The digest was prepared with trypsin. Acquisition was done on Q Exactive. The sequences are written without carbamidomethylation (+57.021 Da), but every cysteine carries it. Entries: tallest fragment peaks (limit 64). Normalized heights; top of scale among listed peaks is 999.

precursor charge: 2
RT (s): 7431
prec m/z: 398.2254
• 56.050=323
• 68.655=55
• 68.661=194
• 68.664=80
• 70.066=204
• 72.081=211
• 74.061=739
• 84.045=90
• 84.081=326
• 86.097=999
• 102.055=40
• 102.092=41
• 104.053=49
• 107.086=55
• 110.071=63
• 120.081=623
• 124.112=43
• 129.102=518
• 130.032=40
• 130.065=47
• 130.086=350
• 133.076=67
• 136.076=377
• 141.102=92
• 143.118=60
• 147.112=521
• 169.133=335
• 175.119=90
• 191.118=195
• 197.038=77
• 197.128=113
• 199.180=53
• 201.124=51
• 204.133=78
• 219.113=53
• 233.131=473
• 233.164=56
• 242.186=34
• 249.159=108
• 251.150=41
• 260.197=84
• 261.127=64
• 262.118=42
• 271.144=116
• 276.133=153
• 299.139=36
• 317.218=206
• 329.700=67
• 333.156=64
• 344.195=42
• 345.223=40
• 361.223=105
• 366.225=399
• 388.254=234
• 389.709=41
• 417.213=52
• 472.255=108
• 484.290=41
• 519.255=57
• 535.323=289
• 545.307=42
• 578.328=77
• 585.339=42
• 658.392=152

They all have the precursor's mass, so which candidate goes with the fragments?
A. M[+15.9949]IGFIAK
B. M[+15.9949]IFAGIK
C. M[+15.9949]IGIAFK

B, that is, M[+15.9949]IFAGIK. Matching the b and y ions to the spectrum gives 3 for A, 6 for B and 3 for C.

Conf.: secure
Fragment annotation:
m/z 147.11: y1
m/z 260.20: y2
m/z 317.22: y3
m/z 388.25: y4
m/z 535.32: y5
m/z 261.13: b2
m/z 129.10: y1-H2O
m/z 130.09: y1-NH3
m/z 242.19: y2-H2O
m/z 197.13: b2-CH4SO
m/z 344.20: b3-CH4SO
m/z 472.26: b5-CH4SO
m/z 585.34: b6-CH4SO
m/z 233.13: a2
m/z 366.23: precursor-CH4SO++
m/z 389.71: precursor-NH3++
m/z 276.13: int FAG
m/z 84.08: imm K-NH3
m/z 86.10: imm L/I
m/z 104.05: imm M
m/z 120.08: imm F